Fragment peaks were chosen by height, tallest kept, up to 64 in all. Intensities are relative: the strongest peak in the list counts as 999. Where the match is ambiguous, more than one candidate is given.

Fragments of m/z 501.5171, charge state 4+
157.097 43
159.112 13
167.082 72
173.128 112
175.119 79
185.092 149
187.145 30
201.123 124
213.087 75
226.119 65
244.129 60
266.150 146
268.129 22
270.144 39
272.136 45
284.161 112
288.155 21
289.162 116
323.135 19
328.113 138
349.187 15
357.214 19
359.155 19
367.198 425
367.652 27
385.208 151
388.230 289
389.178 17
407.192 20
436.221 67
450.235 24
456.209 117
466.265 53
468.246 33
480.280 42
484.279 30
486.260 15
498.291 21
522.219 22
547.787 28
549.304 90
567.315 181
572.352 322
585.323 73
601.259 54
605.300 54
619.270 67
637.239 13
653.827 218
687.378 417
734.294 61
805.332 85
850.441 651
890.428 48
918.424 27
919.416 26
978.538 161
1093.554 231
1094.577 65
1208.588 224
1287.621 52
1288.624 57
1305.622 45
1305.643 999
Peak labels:
175.119: y1
289.162: y2
388.230: y3
572.352: y5
687.378: y6
850.441: y7
978.538: y8
1093.554: y9
1208.588: y10
1305.643: y11
201.123: b2
385.208: b4
484.279: b5
585.323: b6
272.136: y2-17
1287.621: y11-18
1288.624: y11-17
367.198: b4-18
466.265: b5-18
567.315: b6-18
173.128: a2
357.214: a4
157.097: int PS-28
167.082: int PS-18
185.092: int PS
213.087: int PD
244.129: int DK
266.150: int PSV-18
270.144: int SVT-18
284.161: int PSV
288.155: int SVT
328.113: int PDD
359.155: int DDK
407.192: int DKY
456.209: int PDDK
498.291: int PSVTI
522.219: int DDKY
619.270: int PDDKY
734.294: int PDDKYD
Call: VTPSVTIPDDKYDALVNR [0.99]
Mods: none
Monoisotopic mass: 2002.0371 Da
Error: +1.1 ppm
Share of listed intensity explained: 84%
Bond coverage: 14 of 17
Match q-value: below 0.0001
Protein: Malate dehydrogenase (SMACR_07106, A0A8S8ZPP0)
Species: Sordaria macrospora
Residues whose order the peaks leave open: V1-T2, P3-S4, A14-L15

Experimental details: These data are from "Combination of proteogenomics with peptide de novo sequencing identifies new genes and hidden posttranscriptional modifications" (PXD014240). The sample was sourced from Sordaria macrospora. Experimental condition: strain: R19027 (wild type); genotype: wild type; genome: PRJNA391581; material: mycelium; time: 7 days; medium: BMM liquid medium; method: trypsin digestion, pH 8. Protease used: trypsin.